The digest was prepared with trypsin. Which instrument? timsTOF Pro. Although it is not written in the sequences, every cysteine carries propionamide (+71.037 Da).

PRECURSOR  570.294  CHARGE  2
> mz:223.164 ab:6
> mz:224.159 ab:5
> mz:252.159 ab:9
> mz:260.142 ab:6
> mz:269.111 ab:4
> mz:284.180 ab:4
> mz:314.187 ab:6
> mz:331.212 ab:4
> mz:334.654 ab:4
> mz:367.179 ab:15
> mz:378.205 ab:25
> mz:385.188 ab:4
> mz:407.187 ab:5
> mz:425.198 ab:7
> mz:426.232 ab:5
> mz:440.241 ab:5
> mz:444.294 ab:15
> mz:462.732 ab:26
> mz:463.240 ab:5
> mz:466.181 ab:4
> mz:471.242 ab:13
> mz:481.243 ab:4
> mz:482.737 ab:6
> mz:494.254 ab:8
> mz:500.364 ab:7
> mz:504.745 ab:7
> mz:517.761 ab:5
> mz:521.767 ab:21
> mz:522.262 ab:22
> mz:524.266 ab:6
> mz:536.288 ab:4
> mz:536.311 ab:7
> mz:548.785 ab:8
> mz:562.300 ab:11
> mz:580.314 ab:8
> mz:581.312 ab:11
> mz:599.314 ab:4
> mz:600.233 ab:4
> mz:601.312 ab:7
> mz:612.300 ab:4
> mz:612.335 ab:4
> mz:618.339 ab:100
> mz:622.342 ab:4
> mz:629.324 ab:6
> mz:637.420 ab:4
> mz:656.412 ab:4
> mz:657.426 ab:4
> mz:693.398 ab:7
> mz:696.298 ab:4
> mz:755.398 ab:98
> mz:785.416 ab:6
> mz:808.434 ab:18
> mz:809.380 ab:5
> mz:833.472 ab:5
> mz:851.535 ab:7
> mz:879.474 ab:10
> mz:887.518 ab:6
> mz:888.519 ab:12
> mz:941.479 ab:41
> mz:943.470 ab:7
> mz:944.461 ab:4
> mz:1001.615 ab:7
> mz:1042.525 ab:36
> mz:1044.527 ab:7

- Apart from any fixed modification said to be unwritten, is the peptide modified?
  None.

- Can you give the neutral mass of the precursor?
  Multiplying (m/z − 1.00728) by 2 gives a neutral mass of 1138.573 Da.

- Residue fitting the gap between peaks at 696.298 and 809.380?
  Difference 113.082, in line with leucine or isoleucine (L/I) (residue mass 113.084).

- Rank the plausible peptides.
  PTWHCIVGR, probability 0.99

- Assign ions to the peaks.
  618.339 (y5), 755.398 (y6), 941.479 (y7), 1042.525 (y8), 462.732 (y7-NH3²⁺), 378.205 (y6²⁺), 521.767 (y8²⁺), 367.179 (b3-H2O), 444.294 (y4), 471.242 (y7²⁺), 601.312 (y5-NH3), 425.198 (HCI internal), 314.187 (y3-NH3), 524.266 (HCIV internal), 809.380 (b6), 331.212 (y3), 696.298 (b5), 385.188 (b3)

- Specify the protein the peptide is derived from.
  Dynein light chain 1, cytoplasmic (DYNLL1, P63167), residues 52 to 60 (not unique: other genes encoding it, 1).

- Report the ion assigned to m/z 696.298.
  The peak at m/z 696.298 is the ion b5, which here means the first 5 residues (PTWHC), charge 1+.

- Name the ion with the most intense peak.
  m/z 618.339 is assigned as y5, that is, the last 5 residues (CIVGR), charge 1+.